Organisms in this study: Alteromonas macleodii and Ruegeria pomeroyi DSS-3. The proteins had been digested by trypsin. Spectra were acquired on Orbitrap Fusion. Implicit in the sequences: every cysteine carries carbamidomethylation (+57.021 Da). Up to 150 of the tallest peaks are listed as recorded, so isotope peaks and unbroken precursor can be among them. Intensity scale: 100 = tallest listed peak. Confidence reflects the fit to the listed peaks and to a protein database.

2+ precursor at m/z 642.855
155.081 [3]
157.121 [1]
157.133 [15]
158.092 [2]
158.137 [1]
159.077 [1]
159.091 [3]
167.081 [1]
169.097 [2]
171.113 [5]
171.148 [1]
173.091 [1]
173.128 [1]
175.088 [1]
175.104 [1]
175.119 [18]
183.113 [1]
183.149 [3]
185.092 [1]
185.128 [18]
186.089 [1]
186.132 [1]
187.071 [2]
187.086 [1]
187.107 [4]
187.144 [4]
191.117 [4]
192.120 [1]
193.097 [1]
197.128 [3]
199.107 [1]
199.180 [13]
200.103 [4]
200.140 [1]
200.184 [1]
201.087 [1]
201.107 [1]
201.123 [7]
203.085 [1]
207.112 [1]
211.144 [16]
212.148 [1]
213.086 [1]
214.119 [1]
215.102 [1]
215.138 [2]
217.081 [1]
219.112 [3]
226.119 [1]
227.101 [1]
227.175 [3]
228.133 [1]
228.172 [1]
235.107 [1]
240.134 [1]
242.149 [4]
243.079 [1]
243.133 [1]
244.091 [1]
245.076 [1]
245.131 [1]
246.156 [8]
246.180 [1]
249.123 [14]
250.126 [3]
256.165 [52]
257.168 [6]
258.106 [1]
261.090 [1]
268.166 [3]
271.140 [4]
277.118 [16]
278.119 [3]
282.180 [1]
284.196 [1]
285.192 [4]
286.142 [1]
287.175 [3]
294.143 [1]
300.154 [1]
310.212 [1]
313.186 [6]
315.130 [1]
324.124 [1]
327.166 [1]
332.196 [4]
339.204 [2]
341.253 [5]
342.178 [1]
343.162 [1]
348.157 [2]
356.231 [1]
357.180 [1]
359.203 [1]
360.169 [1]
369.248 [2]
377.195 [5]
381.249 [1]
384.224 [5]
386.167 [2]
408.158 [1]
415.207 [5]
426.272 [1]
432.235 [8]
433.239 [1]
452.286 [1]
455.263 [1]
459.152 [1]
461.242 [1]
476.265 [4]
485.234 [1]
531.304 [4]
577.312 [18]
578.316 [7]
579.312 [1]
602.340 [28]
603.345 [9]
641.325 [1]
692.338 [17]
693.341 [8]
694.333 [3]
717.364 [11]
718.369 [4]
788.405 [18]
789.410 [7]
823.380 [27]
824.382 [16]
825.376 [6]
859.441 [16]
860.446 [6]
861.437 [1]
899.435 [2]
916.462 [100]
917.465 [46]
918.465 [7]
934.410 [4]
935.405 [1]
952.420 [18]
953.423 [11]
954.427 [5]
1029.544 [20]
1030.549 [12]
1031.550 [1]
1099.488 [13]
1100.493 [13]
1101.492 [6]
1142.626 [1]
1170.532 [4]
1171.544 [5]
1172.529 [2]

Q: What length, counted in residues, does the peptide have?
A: 13 residues.

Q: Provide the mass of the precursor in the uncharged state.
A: Taking the proton mass 1.00728 off the m/z and then multiplying by 2 gives 1283.695 Da.

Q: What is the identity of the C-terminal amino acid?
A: Arginine (R)

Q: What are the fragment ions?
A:
916.462,y(9)
256.165,b(3)
917.465,y(9) isotope
602.340,y(5)
1029.544,y(10)
175.119,y(1)
788.405,y(7)
859.441,y(8)
199.180,int(LI-CO)
1030.549,y(10) isotope
717.364,y(6)
603.345,y(5) isotope
246.156,y(2)
432.235,y(3)
918.465,y(9) 2nd isotope
789.410,y(7) isotope
313.186,int(IGAA)
860.446,y(8) isotope
257.168,b(3) isotope
415.207,y(3)-NH3
341.253,a(4)
171.113,int(IG)
531.304,y(4)
718.369,y(6) isotope
200.103,int(GAA)
242.149,int(IGA)
227.175,int(LI)
159.091,immonium W
187.071,int(AD)
158.092,y(1)-NH3
369.248,b(4)
899.435,y(9)-NH3
258.106,int(AAD)
315.130,int(GAAD)
433.239,y(3) isotope
284.196,int(LIG)
1142.626,y(11)
1031.550,y(10) 2nd isotope
200.184,int(LI-CO) isotope
426.272,b(5)
159.077,int(AD-CO)
228.172,a(3)

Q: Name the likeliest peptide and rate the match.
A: AALIGAADAVWAR (prob. 0.99)
Looks chimeric with: LAFEMDTVMAR, 2+, precursor 642.31. Ions: b(2) 185.128, b(3) 332.196, y(3) 377.195, b(4) 461.242, y(4) 476.265, y(5) 577.312, y(6) 692.338, y(7) 823.380, y(8) 952.420, y(9) 1099.488, y(10) 1170.532